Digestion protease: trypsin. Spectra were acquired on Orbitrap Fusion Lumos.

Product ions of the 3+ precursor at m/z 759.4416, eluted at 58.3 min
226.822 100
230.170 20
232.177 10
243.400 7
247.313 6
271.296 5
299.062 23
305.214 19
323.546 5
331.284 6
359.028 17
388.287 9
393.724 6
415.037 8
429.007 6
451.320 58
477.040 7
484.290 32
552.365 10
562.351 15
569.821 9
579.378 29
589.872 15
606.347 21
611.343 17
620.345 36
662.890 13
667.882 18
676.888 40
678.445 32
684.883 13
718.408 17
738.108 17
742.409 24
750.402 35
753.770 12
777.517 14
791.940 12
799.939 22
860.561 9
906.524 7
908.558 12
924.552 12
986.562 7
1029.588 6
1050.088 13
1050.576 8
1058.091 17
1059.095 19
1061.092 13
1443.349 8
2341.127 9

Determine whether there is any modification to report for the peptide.
Yes. Modification list: a TMTpro tag on the N-terminus, a TMTpro tag on K1, oxidation on M8 and a TMTpro tag on K12.

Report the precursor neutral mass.
With 1.00728 as the proton mass, (m/z − 1.00728) × 3 = 2275.303 Da.

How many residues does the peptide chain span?
12 residues long.

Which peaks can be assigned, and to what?
305.214 (tag ion); 451.320 (y(1)+); 484.290 (b(3)++); 562.351 (y(2)-NH3+); 569.821 (b(5)++); 579.378 (y(2)+); 611.343 (b(6)-H2O++); 620.345 (b(6)++); 667.882 (b(7)-H2O++); 676.888 (b(7)++); 678.445 (y(3)+); 738.108 (p-CH4SO+++); 750.402 (b(8)++); 753.770 (p-NH3+++); 777.517 (y(4)+); 799.939 (b(9)++); 924.552 (y(5)+)

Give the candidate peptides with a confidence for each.
(+304.21)-K(+304.21)DDGNTIM(+15.99)VVQK(+304.21) [99%]

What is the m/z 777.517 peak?
You are looking at y(4)+ at m/z 777.517, which corresponds to the last 4 residues (VVQK), charge 1+.